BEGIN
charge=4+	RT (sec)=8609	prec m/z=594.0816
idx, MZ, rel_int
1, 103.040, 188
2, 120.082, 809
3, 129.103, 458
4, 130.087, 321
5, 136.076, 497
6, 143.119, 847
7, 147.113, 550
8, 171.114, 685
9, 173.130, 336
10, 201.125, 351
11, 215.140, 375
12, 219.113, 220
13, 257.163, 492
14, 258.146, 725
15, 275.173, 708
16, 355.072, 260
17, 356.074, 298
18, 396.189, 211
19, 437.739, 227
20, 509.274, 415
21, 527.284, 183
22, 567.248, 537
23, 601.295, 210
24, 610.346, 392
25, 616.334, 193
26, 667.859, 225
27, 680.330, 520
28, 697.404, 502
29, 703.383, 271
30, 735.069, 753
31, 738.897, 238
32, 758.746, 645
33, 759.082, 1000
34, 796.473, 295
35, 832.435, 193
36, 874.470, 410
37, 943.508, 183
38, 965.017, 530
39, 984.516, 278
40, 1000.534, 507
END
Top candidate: VAAIRGEVTAADLFNSRVIDQK, 90%
PTMs: none
Error: +6.8 ppm
Matched intensity: 62%
Taxon: Homo sapiens
Assignments: {"147.113": "y1", "275.173": "y2", "610.346": "y10^2+", "667.859": "y11^2+", "703.383": "y12^2+", "738.897": "y13^2+", "735.069": "y20^3+", "758.746": "y21^3+", "171.114": "b2", "697.404": "b7", "796.473": "b8", "129.103": "y1-H2O", "130.087": "y1-NH3", "257.163": "y2-H2O", "258.146": "y2-NH3", "143.119": "a2", "173.130": "internal VT-CO", "201.125": "internal VT", "120.082": "immonium F", "759.082": "y21^3+ iso1"}

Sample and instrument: Sample origin: Homo sapiens. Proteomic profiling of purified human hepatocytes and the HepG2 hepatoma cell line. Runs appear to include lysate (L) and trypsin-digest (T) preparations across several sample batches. Conditions of this sample: method: Q Exactive, LC-MS/MS. Proteolysis: trypsin. MS2 fragmentation method: HCD.